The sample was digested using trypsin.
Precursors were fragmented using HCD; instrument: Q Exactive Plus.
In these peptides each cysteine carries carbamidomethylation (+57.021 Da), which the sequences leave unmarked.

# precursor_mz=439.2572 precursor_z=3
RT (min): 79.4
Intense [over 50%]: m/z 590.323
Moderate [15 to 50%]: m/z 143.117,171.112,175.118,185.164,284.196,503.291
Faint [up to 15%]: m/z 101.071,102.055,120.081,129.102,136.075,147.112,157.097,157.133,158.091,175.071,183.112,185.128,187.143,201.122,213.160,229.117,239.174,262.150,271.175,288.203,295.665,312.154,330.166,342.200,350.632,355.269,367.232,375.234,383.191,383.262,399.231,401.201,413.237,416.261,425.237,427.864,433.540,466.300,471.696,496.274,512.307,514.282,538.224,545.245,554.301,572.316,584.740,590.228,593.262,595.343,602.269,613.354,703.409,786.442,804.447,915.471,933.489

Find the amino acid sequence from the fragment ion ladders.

Precursor m/z 439.2572, charge 3+, neutral mass 1314.750 Da.

Series: y; read from: C-terminus; start: water plus a proton (19.018):
y1 175.118: +156.100 = R
y2 288.203: +113.085 = L/I
y3 416.261: +128.058 = Q
y4 503.291: +87.030 = S
y5 590.323: +87.032 = S
y6 703.409: +113.086 = L/I
y7 804.447: +101.038 = T
y8 933.489: +129.042 = E
Delta (MH+ - last y): 382.27 = an unassigned stretch

b series from the N-terminal end, starting value H+ (1.007):
b2 171.112: +170.105 = possibly A + V, or G + L/I (order not shown)
b3 284.196: +113.084 = L/I
b4 383.262: +99.066 = V
b5 512.307: +129.045 = E
b6 613.354: +101.047 = T

Result: [170.105]LVETLSSQLR, incomplete where a mass is shown. I and L are not distinguished.

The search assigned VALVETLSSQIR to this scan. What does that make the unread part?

170.105 = VA (calculated 170.106)
Total: 1314.751 Da calculated, 1314.750 Da from the precursor.

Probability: 99%
Interpreted peaks: 101.071 [immonium Q]; 102.055 [immonium E]; 143.117 [a2]; 157.133 [internal AL-CO]; 158.091 [y1-NH3]; 171.112 [b2]; 175.071 [internal SS]; 175.118 [y1]; 183.112 [internal LS-H2O]; 185.128 [internal AL]; 185.164 [internal LV-CO]; 201.122 [internal LS]; 213.160 [internal LV]; 229.117 [internal VE]; 271.175 [y2-NH3]; 284.196 [b3]; 288.203 [y2]; 295.665 [y5++]; 312.154 [internal VET-H2O]; 330.166 [internal VET]; 342.200 [internal LVE]; 355.269 [a4]; 383.262 [b4]; 399.231 [y3-NH3]; 413.237 [internal ALVE]; 416.261 [y3]; 503.291 [y4]; 512.307 [b5]; 572.316 [y5-H2O]; 590.323 [y5]; 595.343 [b6-H2O]; 613.354 [b6]; 703.409 [y6]; 786.442 [y7-H2O]; 804.447 [y7]; 933.489 [y8]